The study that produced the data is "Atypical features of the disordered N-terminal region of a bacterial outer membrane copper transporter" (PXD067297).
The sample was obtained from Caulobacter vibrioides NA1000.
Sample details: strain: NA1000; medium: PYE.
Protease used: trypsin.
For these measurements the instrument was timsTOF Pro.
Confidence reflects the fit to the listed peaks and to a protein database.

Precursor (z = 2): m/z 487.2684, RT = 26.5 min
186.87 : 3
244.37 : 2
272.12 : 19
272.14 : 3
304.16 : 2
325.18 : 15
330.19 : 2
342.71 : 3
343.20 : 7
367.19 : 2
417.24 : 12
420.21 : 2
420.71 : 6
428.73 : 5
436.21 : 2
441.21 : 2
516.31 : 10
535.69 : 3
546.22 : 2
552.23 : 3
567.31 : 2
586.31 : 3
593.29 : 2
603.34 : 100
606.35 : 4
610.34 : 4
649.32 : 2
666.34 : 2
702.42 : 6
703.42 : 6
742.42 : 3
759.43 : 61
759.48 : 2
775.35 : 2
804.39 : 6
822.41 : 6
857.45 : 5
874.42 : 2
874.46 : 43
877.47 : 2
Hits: {"VDGVSVLER": 0.99}
Mods: none | Monoisotopic mass: 972.5240 Da | Precursor mass error: -1.8 ppm | Share of listed intensity explained: 73% | Bonds covered: 7 of 8 | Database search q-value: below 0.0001 | Protein match: Two-component response regulator (CCNA_02854, A0A0H3CBM5) | Location: 57-65 | Measured neutral mass: 972.522 Da | Residues the ladder does not order: E8-R9
Explained peaks: 272.12 [b3] | 304.16 [y2] | 342.71 [y6-18^2] | 343.20 [y6-17^2] | 417.24 [y3] | 428.73 [y8-18^2] | 516.31 [y4] | 586.31 [y5-17] | 603.34 [y5] | 702.42 [y6] | 759.43 [y7] | 874.46 [y8]